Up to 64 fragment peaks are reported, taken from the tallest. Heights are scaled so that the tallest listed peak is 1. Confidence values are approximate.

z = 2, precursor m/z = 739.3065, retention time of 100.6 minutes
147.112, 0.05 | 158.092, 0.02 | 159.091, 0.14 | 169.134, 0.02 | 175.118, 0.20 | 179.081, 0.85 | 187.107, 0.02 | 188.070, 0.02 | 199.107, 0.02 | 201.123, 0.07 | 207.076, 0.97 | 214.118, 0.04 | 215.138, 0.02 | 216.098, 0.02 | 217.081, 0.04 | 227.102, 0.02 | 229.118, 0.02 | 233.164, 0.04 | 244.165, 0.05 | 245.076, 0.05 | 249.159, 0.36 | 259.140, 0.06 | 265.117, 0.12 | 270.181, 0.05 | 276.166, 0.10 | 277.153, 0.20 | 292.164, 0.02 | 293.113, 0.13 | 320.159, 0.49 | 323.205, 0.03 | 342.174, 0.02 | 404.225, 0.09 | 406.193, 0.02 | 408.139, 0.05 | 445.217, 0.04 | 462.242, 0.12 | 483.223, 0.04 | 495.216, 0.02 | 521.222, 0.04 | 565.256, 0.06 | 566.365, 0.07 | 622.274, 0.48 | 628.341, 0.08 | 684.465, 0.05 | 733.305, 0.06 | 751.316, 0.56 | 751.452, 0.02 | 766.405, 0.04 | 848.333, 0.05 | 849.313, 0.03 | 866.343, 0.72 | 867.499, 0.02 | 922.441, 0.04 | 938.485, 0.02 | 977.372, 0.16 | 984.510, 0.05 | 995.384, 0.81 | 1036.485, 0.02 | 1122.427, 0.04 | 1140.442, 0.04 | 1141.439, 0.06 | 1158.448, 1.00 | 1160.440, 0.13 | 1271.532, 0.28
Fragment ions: 175.118 -> y1+; 276.166 -> y2+; 462.242 -> y3+; 565.256 -> y4+; 622.274 -> y5+; 751.316 -> y6+; 866.343 -> y7+; 995.384 -> y8+; 1158.448 -> y9+; 1271.532 -> y10+; 207.076 -> b1+; 320.159 -> b2+; 483.223 -> b3+; 158.092 -> y1-NH3+; 259.140 -> y2-NH3+; 445.217 -> y3-NH3+; 733.305 -> y6-H2O+; 848.333 -> y7-H2O+; 849.313 -> y7-NH3+; 977.372 -> y8-H2O+; 1140.442 -> y9-H2O+; 179.081 -> a1+; 292.164 -> a2+; 217.081 -> internal ED-CO; 245.076 -> internal ED; 249.159 -> internal LY-CO; 265.117 -> internal YE-CO; 277.153 -> internal LY; 293.113 -> internal YE; 406.193 -> internal LYE; 408.139 -> internal YED; 521.222 -> internal LYED; 159.091 -> imm W
Potential peptides:
* [+43.0058]-YLYEDEGCWTR, probability 0.90
Precursor error: +0.3 ppm
Explained intensity: 87%
Backbone bonds with an ion: 10 of 10
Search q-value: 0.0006
Neutral mass: 1476.598 Da

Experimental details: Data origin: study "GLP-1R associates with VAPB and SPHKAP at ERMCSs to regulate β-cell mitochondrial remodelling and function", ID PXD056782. Sample: Rattus norvegicus. The enzyme used for digestion was trypsin. MS instrument: Q Exactive | fragmentation: HCD.